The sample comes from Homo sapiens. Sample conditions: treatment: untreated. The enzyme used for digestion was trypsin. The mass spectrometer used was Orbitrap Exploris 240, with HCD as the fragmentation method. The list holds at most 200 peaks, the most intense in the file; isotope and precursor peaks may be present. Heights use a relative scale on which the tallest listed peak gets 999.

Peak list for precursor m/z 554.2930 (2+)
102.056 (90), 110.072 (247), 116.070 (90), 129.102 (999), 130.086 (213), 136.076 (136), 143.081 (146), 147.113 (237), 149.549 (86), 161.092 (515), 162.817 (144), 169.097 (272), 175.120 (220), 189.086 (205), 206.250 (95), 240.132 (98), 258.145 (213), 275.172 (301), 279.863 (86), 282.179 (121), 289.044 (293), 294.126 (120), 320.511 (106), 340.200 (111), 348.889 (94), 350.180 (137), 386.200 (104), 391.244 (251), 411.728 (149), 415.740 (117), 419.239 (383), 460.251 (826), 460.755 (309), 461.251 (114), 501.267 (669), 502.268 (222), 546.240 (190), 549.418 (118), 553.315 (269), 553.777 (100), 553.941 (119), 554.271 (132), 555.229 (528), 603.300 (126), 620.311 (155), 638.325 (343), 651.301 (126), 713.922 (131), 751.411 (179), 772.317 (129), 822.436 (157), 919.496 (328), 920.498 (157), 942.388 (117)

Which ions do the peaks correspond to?
147.113 → y1
275.172 → y2
501.267 → y4
638.325 → y5
751.411 → y6
822.436 → y7
411.728 → y7++
919.496 → y8
460.251 → y8++
189.086 → b2
129.102 → y1-H2O
130.086 → y1-NH3
386.200 → y3-H2O
620.311 → y5-H2O
161.092 → a2
258.145 → a3
169.097 → PA internal
282.179 → PAL internal
419.239 → PALH internal
102.056 → Imm-E
110.072 → Imm-H
460.755 → y8++ iso1
502.268 → y4 iso1
920.498 → y8 iso1

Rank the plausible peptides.
TSPALHPEQK (confidence 99%)

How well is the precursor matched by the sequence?
Theory gives m/z 554.2933; the error is then -0.5 ppm.

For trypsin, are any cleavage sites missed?
None.

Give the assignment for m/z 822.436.
m/z 822.436 corresponds to y7, i.e. the last 7 residues (ALHPEQK), charge 1+.